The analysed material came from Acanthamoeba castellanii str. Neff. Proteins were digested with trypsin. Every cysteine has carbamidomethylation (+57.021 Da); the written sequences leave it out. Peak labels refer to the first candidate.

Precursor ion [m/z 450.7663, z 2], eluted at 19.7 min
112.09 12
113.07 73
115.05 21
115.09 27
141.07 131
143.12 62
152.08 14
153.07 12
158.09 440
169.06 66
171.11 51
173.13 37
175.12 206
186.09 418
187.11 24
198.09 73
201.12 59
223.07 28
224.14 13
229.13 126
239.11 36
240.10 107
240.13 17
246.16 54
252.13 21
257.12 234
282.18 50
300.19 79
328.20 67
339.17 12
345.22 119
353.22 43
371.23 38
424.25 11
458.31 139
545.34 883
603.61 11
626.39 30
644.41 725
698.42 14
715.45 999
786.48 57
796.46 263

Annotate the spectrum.
112.09 Imm-R-NH3, 143.12 internal AV-CO, 158.09 a2+, 169.06 b2-NH3+, 171.11 internal AV, 173.13 internal SI-CO, 175.12 y1+, 186.09 b2+, 187.11 internal VS, 201.12 internal SI, 229.13 a3+, 239.11 b3-H2O+, 240.10 b3-NH3+, 246.16 y2+, 257.12 b3+, 282.18 internal VSI-H2O, 300.19 internal VSI, 328.20 y3-NH3+, 339.17 b4-NH3+, 345.22 y3+, 371.23 internal AVSI, 458.31 y4+, 545.34 y5+, 626.39 y6-H2O+, 644.41 y6+, 698.42 y7-NH3+, 715.45 y7+, 786.48 y8+

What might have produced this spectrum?
NAAVSIVAR 99%

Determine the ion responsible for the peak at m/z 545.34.
Ion: y5+. m/z: 545.34. Corresponds to the last 5 residues (SIVAR), charge 1+.

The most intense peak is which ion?
m/z 715.45 is identified as y7+, representing the last 7 residues (AVSIVAR), charge 1+.